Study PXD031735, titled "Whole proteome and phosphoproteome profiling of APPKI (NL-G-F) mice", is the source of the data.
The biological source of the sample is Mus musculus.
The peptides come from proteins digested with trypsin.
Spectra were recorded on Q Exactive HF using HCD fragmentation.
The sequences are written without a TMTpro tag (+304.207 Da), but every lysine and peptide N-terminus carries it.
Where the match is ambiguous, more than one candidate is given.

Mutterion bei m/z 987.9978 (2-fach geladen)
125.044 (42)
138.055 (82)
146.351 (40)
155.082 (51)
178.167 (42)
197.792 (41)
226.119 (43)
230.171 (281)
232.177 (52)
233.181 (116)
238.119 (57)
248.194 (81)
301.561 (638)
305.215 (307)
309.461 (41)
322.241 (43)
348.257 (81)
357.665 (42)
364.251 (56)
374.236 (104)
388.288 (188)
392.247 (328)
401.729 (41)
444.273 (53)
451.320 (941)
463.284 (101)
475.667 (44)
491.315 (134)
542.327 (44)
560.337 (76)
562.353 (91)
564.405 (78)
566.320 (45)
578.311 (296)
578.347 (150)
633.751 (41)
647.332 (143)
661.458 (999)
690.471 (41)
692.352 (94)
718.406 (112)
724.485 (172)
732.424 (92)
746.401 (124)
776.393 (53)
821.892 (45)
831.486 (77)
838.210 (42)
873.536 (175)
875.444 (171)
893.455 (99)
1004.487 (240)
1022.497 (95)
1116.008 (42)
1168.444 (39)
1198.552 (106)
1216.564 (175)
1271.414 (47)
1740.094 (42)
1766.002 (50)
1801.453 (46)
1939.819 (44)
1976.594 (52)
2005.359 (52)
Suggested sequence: SADS[+79.9663]VEEPDPLK (confidence 99%)
Molecular formula: C70[13C]14H138N15[15N]4O32P; Explained intensity: 50%; Bonds covered: 8 of 11; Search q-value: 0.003; Protein match: Junctional cadherin 5-associated protein (Jcad, Q5DTX6); Location: 1245-1256; Neutral mass: 1973.981 Da; Stretches of unproven order: S4-V5, P8-D9
Fragment assignments: 661.458 is y3 | 451.320 is y1 | 392.247 is b1 | 305.215 is intact tag | 578.311 is b3 | 1004.487 is b7-H3PO4 | 873.536 is y5 | 1216.564 is b9-H3PO4 | 875.444 is b6-H3PO4 | 647.332 is b4-H3PO4 | 746.401 is b5-H3PO4 | 463.284 is b2 | 564.405 is y2 | 364.251 is a1 | 566.320 is y7++